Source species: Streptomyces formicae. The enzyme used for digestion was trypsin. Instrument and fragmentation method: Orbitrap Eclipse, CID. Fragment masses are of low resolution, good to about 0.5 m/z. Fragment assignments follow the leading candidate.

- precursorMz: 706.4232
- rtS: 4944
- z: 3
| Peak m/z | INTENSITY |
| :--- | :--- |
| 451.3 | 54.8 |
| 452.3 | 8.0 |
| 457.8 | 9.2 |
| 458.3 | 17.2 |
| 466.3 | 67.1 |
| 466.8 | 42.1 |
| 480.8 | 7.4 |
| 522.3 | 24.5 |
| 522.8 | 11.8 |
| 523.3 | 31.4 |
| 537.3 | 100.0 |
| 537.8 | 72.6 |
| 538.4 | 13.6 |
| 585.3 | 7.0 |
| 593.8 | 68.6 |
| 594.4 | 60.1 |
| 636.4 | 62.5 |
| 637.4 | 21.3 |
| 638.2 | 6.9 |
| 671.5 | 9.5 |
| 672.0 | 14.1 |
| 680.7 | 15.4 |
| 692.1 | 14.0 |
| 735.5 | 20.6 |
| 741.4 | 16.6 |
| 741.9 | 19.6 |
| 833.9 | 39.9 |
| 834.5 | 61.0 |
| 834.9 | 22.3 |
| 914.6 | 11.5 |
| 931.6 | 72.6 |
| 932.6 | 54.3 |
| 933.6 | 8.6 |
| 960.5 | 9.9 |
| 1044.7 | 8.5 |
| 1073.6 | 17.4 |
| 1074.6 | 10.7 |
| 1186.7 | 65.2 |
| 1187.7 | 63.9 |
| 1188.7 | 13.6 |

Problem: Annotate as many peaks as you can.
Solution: 451.3 [y1 +K(tmtpro)] | 522.3 [y2 +A] | 636.4 [y3 +N] | 735.5 [y4 +V] | 834.5 [y5 +V] | 931.6 [y6 +P] | 466.3 [y6 2+] | 1044.7 [y7 +L] | 523.3 [y7 2+] | 960.5 [b6] | 480.8 [b6 2+] | 1073.6 [b7 +I] | 537.3 [b7 2+] | 1186.7 [b8 +L] | 593.8 [b8 2+] | 692.1 [b10 2+ +PV] | 741.9 [b11 2+ +V] | 833.9 [b13 2+ +NA] | 914.6 [y6-NH3] | 452.3 [y1 iso1] | 637.4 [y3 iso1] | 932.6 [y6 iso1] | 1074.6 [b7 iso1]

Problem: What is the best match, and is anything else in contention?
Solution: (tmtpro)-LQNADNILPVVNAK(tmtpro)
Confidence: near certain, 99%
Other possibilities: none found

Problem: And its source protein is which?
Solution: L-proline glycine betaine binding ABC transporter protein ProX (KY5_4464, A0A291QCY5), residues 249 to 262.

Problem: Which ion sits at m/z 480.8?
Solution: The peak at m/z 480.8 comes from b6 2+, that is, the first 6 residues (LQNADN), charge 2+.